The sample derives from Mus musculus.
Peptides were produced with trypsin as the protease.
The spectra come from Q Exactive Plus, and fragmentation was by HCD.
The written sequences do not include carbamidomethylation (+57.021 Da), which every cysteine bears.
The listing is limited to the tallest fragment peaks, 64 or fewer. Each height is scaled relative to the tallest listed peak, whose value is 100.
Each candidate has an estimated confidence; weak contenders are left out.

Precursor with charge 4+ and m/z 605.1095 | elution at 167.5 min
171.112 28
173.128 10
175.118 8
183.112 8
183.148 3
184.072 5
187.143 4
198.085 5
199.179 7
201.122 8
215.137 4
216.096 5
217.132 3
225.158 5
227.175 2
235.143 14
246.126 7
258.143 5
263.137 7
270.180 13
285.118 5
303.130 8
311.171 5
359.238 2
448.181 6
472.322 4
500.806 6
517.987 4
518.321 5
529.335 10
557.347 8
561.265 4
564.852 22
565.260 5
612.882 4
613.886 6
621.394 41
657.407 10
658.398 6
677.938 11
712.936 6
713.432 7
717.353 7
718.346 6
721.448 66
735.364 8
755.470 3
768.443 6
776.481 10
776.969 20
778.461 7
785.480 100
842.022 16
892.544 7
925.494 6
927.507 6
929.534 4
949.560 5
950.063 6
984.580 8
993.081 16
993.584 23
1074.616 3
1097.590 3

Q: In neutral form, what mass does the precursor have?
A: The expression (m/z − 1.00728) × 4 evaluates to 2416.409 Da.

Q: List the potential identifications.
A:
1) AVVYSNTIQSIIAIIRAMGRLK, probability 99%

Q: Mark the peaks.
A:
529.335 → y9++
564.852 → y10++
621.394 → y11++
677.938 → y12++
721.448 → y13++
785.480 → y14++
842.022 → y15++
892.544 → y16++
949.560 → y17++
993.081 → y18++
1074.616 → y19++
171.112 → b2
270.180 → b3
735.364 → b7
612.882 → y11-NH3++
712.936 → y13-NH3++
776.481 → y14-H2O++
776.969 → y14-NH3++
717.353 → b7-H2O
173.128 → internal-SI-CO
183.112 → internal-SI-H2O
187.143 → internal-TI-CO
198.085 → internal-NT-H2O
199.179 → internal-II-CO
201.122 → internal-SI
215.137 → internal-TI
216.096 → internal-NT
227.175 → internal-II
235.143 → internal-VY-CO
263.137 → internal-VY
285.118 → internal-SNT-H2O
303.130 → internal-SNT
713.432 → y13-NH3++ M+1
950.063 → y17++ M+1
993.584 → y18++ M+1

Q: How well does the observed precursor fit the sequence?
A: By calculation the m/z is 605.1070, which means an error of +4.2 ppm.